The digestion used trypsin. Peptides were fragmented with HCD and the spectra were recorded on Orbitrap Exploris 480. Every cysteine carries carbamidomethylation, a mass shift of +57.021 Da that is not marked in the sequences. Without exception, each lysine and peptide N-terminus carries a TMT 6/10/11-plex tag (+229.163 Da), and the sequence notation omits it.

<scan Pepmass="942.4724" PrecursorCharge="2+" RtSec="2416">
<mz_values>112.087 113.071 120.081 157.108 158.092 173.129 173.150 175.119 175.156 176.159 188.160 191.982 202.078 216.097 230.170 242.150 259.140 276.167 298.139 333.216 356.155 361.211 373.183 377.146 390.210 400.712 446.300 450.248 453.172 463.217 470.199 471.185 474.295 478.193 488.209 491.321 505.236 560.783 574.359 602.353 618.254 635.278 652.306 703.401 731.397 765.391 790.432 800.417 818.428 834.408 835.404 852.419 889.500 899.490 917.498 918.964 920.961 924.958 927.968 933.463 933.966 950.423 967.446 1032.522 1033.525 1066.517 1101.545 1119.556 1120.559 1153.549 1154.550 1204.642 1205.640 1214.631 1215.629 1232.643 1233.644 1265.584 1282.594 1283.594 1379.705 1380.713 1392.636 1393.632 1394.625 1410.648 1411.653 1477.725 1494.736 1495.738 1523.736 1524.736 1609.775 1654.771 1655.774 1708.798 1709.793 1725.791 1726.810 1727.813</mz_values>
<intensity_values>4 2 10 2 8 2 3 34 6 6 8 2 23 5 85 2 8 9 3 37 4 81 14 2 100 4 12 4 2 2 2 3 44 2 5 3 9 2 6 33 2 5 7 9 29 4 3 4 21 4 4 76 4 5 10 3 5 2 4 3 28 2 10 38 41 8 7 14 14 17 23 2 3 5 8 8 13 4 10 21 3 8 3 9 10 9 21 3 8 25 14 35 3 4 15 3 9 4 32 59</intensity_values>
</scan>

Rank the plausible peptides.
1. MLQESVDSLFDNTR [99%]

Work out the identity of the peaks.
  112.087 imm(R-NH3)
  120.081 imm(F)
  157.108 y1-H2O
  158.092 y1-NH3
  175.119 y1
  216.097 internal NT
  230.170 tag ion
  242.150 internal LQ
  259.140 y2-NH3
  276.167 y2
  333.216 a1
  361.211 b1
  373.183 y3-NH3
  377.146 internal FDN
  390.210 y3
  446.300 a2
  463.217 internal DSLF
  474.295 b2
  478.193 internal FDNT
  488.209 y4-NH3
  505.236 y4
  574.359 a3
  602.353 b3
  635.278 y5-NH3
  652.306 y5
  703.401 a4
  731.397 b4
  765.391 y6
  790.432 a5
  800.417 b5-H2O
  818.428 b5
  834.408 y7-H2O
  852.419 y7
  889.500 a6
  899.490 b6-H2O
  917.498 b6
  933.463 prec-H2O++
  933.966 prec-NH3++
  950.423 y8-NH3
  967.446 y8
  1032.522 b7
  1033.525 b7 isotope
  1066.517 y9
  1101.545 b8-H2O
  1119.556 b8
  1120.559 b8 isotope
  1153.549 y10
  1154.550 y10 isotope
  1204.642 a9
  1205.640 a9 isotope
  1214.631 b9-H2O
  1232.643 b9
  1282.594 y11
  1379.705 b10
  1392.636 y12-H2O
  1393.632 y12-NH3
  1394.625 y12-NH3 isotope
  1410.648 y12
  1494.736 b11
  1523.736 y13

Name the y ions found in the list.
y1, y2, y3, y4, y5, y6, y7, y8, y9, y10, y11, y12 and y13.

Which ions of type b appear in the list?
b1, b2, b3, b4, b5, b6, b7, b8, b9, b10 and b11.